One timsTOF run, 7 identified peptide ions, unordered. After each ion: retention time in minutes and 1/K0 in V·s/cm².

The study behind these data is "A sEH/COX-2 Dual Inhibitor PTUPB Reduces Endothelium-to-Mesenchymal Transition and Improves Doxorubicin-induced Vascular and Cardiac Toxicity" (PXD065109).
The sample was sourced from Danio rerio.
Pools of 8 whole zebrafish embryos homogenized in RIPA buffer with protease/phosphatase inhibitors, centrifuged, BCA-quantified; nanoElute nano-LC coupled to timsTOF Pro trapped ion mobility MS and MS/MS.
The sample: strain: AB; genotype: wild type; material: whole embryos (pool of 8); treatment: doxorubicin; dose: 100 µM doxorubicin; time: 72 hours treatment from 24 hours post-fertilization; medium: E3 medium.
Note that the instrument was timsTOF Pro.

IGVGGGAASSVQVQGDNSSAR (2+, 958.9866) RT 55.4 min; 1/K0 = 1.091
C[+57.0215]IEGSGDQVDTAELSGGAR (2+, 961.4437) RT 55.3 min; 1/K0 = 1.092
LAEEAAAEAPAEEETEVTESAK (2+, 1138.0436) RT 54.5 min; 1/K0 = 1.209
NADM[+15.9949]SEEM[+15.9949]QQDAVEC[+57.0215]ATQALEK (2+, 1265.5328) RT 55.8 min; 1/K0 = 1.225
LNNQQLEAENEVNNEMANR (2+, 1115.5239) RT 55.4 min; 1/K0 = 1.150
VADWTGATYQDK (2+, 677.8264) RT 57.3 min; 1/K0 = 0.929
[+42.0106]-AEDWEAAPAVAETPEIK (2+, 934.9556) RT 53.4 min; 1/K0 = 1.222